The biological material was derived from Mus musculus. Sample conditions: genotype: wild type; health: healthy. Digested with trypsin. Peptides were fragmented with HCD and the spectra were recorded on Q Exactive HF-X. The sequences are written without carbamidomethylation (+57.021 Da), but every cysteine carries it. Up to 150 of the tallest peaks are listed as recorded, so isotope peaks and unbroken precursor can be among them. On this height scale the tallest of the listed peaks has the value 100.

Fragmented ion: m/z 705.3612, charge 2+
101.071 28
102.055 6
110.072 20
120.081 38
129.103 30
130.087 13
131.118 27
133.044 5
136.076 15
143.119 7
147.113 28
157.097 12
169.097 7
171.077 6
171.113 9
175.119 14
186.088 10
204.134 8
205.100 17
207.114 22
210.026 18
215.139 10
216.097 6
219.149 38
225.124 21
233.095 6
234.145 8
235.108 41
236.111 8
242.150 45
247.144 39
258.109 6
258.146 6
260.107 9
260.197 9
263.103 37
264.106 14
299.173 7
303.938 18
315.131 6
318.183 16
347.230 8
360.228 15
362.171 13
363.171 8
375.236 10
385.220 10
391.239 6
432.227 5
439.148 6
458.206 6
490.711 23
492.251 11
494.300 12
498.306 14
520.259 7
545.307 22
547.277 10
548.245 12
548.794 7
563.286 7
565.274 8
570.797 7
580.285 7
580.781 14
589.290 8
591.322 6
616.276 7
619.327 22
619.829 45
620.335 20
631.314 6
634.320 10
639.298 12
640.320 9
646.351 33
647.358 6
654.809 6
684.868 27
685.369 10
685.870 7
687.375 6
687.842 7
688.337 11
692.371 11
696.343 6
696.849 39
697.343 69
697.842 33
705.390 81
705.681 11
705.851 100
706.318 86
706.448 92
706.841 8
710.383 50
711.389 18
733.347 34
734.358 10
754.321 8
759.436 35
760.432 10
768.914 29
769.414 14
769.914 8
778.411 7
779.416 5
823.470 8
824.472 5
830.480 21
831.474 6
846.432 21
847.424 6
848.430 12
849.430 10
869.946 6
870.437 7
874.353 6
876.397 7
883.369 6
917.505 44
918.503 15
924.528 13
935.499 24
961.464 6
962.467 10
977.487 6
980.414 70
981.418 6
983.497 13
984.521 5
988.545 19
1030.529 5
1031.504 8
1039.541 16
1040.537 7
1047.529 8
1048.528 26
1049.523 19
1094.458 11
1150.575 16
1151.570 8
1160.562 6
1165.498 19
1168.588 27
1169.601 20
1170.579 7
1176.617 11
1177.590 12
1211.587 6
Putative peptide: LQEDTLPDLHTK (prob. 0.90)
Elemental formula: C61H100N16O22
Theoretical neutral mass: 1408.7198 Da
Error: -8.5 ppm
Explained intensity: 18%
Cleavages seen: 7 of 11
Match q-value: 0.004
Source protein: Basigin (Bsg, P18572)
Organism: Mus musculus
Measured neutral mass: 1408.708 Da
Order not shown by the fragments: L1-Q2, D4-T5, P7-D8, H10-T11
Identified fragments: 101.071 imm Q, 102.055 imm E, 110.072 imm H, 129.103 y(1)-H2O, 130.087 y(1)-NH3, 147.113 y(1), 225.124 b(2)-NH3, 242.150 b(2), 385.220 y(3), 498.306 y(4), 640.320 y(11)-NH3++, 692.371 y(6)-H2O, 696.849 parent-NH3++, 710.383 y(6), 711.389 y(6) 13C, 823.470 y(7), 824.472 y(7) 13C, 1039.541 y(9), 1040.537 y(9) 13C, 1150.575 y(10)-H2O, 1151.570 y(10)-H2O 13C, 1168.588 y(10), 1169.601 y(10) 13C